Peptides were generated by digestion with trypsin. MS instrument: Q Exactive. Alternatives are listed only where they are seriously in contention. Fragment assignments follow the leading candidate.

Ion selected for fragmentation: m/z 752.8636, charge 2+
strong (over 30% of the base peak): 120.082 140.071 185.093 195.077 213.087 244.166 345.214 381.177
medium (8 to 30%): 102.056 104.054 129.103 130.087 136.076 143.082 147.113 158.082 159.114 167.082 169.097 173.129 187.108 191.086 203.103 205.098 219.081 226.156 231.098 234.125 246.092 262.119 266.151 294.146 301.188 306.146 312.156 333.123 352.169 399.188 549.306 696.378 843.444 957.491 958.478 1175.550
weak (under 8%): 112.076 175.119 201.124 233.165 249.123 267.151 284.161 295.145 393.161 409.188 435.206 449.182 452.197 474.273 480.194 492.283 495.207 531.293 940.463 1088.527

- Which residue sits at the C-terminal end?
  Lysine, i.e. K.

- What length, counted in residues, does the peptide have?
  The peptide is 13 residues long.

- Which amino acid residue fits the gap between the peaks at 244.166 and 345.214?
  The separation is 101.048, consistent with threonine (T) at residue mass 101.048.

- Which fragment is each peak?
  y(1) at 147.11 | y(2) at 244.17 | y(3) at 345.21 | y(4) at 492.28 | y(5) at 549.31 | y(6) at 696.38 | y(7) at 843.44 | y(8) at 957.49 | y(9) at 1088.53 | y(10) at 1175.55 | b(2) at 231.10 | y(1)-18 at 129.10 | y(1)-17 at 130.09 | y(2)-18 at 226.16 | y(4)-18 at 474.27 | y(5)-18 at 531.29 | y(8)-17 at 940.46 | b(2)-18 at 213.09 | b(3)-18 at 312.16 | b(4)-18 at 399.19 | a(1) at 102.06 | a(2) at 203.10 | internal VS-28 at 159.11 | internal VS-18 at 169.10 | internal TV-28 at 173.13 | internal VS at 187.11 | internal SM-28 at 191.09 | internal TV at 201.12 | internal FG at 205.10 | internal SM at 219.08 | internal NF-28 at 234.13 | internal MN at 246.09 | internal FT at 249.12 | internal NF at 262.12 | internal FF-28 at 267.15 | internal FF at 295.15 | internal GFT at 306.15 | internal SMN at 333.12 | internal FFG at 352.17 | internal MNF at 393.16 | internal NFF at 409.19 | internal SMNF at 480.19 | immonium M at 104.05 | immonium F at 120.08

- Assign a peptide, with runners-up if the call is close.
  {"ETVSMNFFGFTPK": 0.99}

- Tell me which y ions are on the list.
  y1, y2, y3, y4, y5, y6, y7, y8, y9 and y10.

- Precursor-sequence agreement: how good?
  Error in ppm: +3.9 (calculated m/z 752.8607).